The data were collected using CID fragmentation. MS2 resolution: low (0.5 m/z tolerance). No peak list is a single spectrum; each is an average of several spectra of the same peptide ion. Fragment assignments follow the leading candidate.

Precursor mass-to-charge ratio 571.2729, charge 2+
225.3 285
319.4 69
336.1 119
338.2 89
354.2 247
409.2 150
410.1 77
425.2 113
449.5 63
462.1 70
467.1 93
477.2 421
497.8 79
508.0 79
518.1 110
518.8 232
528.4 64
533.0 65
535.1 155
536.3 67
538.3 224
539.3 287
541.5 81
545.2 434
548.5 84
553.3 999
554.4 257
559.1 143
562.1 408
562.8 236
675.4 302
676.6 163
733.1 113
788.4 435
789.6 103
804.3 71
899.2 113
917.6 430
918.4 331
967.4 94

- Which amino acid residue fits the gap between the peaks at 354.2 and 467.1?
  The spacing of 112.9 matches leucine or isoleucine (L/I), whose residue mass is 113.1.

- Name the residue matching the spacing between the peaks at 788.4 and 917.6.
  Taking the difference yields 129.2, in agreement with glutamate (E), residue mass 129.0.

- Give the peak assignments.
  {"225.3": "b2", "336.1": "b3-H2O", "338.2": "y2", "354.2": "b3", "409.2": "y3", "449.5": "b4-H2O", "467.1": "b4", "538.3": "y4", "562.1": "prec-H2O^2", "675.4": "y5", "676.6": "y5 iso1", "788.4": "y6", "789.6": "y6 iso1", "804.3": "b7", "917.6": "y7", "967.4": "b8"}

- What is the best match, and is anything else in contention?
  SHELHEAYR
Certainty: almost certain

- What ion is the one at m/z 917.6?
  The peak at m/z 917.6 is assigned to y7, which represents the last 7 residues (ELHEAYR), charge 1+.

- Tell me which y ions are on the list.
  y2, y3, y4, y5, y6 and y7.